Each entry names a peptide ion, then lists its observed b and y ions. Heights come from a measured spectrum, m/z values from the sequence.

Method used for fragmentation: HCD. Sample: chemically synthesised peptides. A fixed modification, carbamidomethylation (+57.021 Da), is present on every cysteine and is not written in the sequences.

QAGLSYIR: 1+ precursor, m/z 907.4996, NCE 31
{175.119, 100%} <y(1)>, {200.103, 10%} <b(2)>, {257.124, 13%} <b(3)>,
{288.203, 14%} <y(2)>, {370.208, 16%} <b(4)>, {457.241, 15%} <b(5)>,
{708.404, 16%} <y(6)>, {733.388, 12%} <b(7)>

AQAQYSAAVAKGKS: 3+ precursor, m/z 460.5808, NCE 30
{136.074, 6%} <immonium Y>, {200.103, 100%} <b(2)>, {271.140, 8%} <b(3)>,
{295.187, 1%} <y(6)²⁺>, {330.706, 3%} <y(7)²⁺>, {366.224, 6%} <y(8)²⁺>,
{409.740, 13%} <y(9)²⁺>, {490.298, 19%} <y(5)>, {491.272, 31%} <y(10)²⁺>,
{555.301, 9%} <y(11)²⁺>, {573.799, 3%} <b(12)²⁺>, {589.367, 12%} <y(6)>,
{590.820, 36%} <y(12)²⁺>, {660.404, 15%} <y(7)>, {731.441, 13%} <y(8)>,
{818.473, 21%} <y(9)>, {981.536, 24%} <y(10)>

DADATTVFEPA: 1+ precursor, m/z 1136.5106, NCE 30
{187.071, 31%} <b(2)>, {187.108, 69%} <y(2)>, {302.098, 100%} <b(3)>,
{373.135, 88%} <b(4)>, {474.183, 56%} <b(5)>, {575.231, 31%} <b(6)>,
{674.299, 44%} <b(7)>, {821.368, 21%} <b(8)>

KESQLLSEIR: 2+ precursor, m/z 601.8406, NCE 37
{175.119, 29%} <y(1)>, {258.145, 13%} <b(2)>, {288.203, 55%} <y(2)>,
{345.177, 4%} <b(3)>, {417.246, 5%} <y(3)>, {473.235, 2%} <b(4)>,
{504.278, 28%} <y(4)>, {586.320, 3%} <b(5)>, {617.362, 43%} <y(5)>,
{699.404, 2%} <b(6)>, {730.446, 40%} <y(6)>, {786.436, 1%} <b(7)>,
{858.504, 18%} <y(7)>, {915.478, 4%} <b(8)>, {945.536, 100%} <y(8)>,
{1074.579, 59%} <y(9)>

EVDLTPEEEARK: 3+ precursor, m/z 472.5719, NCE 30
{147.113, 9%} <y(1)>, {229.118, 20%} <b(2)>, {374.251, 4%} <y(3)>,
{429.719, 100%} <y(7)²⁺>, {480.243, 48%} <y(8)²⁺>, {503.294, 7%} <y(4)>,
{536.785, 4%} <y(9)²⁺>, {594.299, 12%} <y(10)²⁺>, {632.336, 15%} <y(5)>,
{761.379, 16%} <y(6)>, {858.432, 42%} <y(7)>, {959.479, 4%} <y(8)>

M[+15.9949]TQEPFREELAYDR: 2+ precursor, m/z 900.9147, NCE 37
{175.119, 100%} <y(1)>, {249.090, 5%} <b(2)>, {290.146, 8%} <y(2)>,
{377.149, 4%} <b(3)>, {453.209, 7%} <y(3)>, {524.246, 11%} <y(4)>,
{526.262, 3%} <y(8)²⁺>, {637.330, 23%} <y(5)>, {648.323, 59%} <y(10)²⁺>,
{712.844, 5%} <y(11)²⁺>, {766.373, 15%} <y(6)>, {776.873, 16%} <y(12)²⁺>,
{827.397, 28%} <y(13)²⁺>, {895.416, 17%} <y(7)>, {1164.499, 4%} <b(9)>,
{1348.620, 2%} <b(11)>

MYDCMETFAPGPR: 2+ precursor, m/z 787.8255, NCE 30
{175.119, 4%} <y(1)>, {272.172, 3%} <y(2)>, {295.111, 21%} <b(2)>,
{329.193, 8%} <y(3)>, {410.138, 26%} <b(3)>, {426.246, 100%} <y(4)>,
{497.283, 52%} <y(5)>, {570.169, 10%} <b(4)>, {583.260, 1%} <y(10)²⁺>,
{644.352, 46%} <y(6)>, {701.209, 1%} <b(5)>, {745.399, 80%} <y(7)>,
{830.252, 1%} <b(6)>, {874.442, 97%} <y(8)>, {931.299, 1%} <b(7)>,
{1005.482, 68%} <y(9)>, {1165.513, 47%} <y(10)>, {1280.540, 87%} <y(11)>,
{1443.603, 10%} <y(12)>

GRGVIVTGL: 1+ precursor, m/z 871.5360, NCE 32
{189.123, 12%} <y(2)>, {214.130, 100%} <b(2)>, {271.151, 18%} <b(3)>,
{290.171, 53%} <y(3)>, {370.220, 41%} <b(4)>, {389.239, 24%} <y(4)>,
{483.304, 53%} <b(5)>, {502.324, 12%} <y(5)>, {582.372, 47%} <b(6)>,
{683.420, 35%} <b(7)>, {740.441, 41%} <b(8)>, {814.515, 12%} <y(8)>

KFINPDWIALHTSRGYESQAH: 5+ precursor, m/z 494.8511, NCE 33
{156.077, 100%} <y(1)>, {227.114, 15%} <y(2)>, {276.171, 5%} <b(2)>,
{355.172, 2%} <y(3)>, {389.255, 13%} <b(3)>, {424.862, 15%} <y(11)³⁺>,
{442.204, 4%} <y(4)>, {462.557, 5%} <y(12)³⁺>, {503.298, 18%} <b(4)>,
{517.736, 3%} <y(9)²⁺>, {523.930, 9%} <y(14)³⁺>, {568.260, 18%} <y(10)²⁺>,
{585.957, 4%} <y(15)³⁺>, {624.299, 3%} <y(16)³⁺>, {636.789, 22%} <y(11)²⁺>,
{656.650, 1%} <y(17)³⁺>, {693.331, 9%} <y(12)²⁺>, {715.377, 5%} <b(6)>,
{728.850, 23%} <y(13)²⁺>, {785.392, 5%} <y(14)²⁺>, {1135.513, 2%} <y(10)>

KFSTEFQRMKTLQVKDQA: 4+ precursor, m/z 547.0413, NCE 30
{218.114, 8%} <y(2)>, {276.171, 8%} <b(2)>, {461.235, 17%} <y(4)>,
{462.240, 8%} <b(11)³⁺>, {499.934, 8%} <b(12)³⁺>, {531.624, 12%} <y(13)³⁺>,
{560.304, 29%} <y(5)>, {575.643, 17%} <b(14)³⁺>, {578.284, 8%} <b(9)²⁺>,
{581.318, 8%} <y(10)²⁺>, {593.293, 8%} <b(5)>, {608.321, 21%} <y(15)³⁺>,
{618.342, 8%} <b(15)³⁺>, {637.332, 88%} <y(16)³⁺>, {642.332, 17%} <b(10)²⁺>,
{656.684, 17%} <b(16)³⁺>, {686.354, 100%} <y(17)³⁺>, {688.362, 21%} <y(6)>,
{692.856, 4%} <b(11)²⁺>, {699.370, 8%} <b(17)³⁺>, {796.932, 8%} <y(13)²⁺>,
{801.446, 4%} <y(7)>, {813.427, 8%} <b(13)²⁺>, {861.454, 4%} <y(14)²⁺>,
{862.961, 8%} <b(14)²⁺>, {902.494, 4%} <y(8)>, {911.978, 12%} <y(15)²⁺>,
{955.494, 4%} <y(16)²⁺>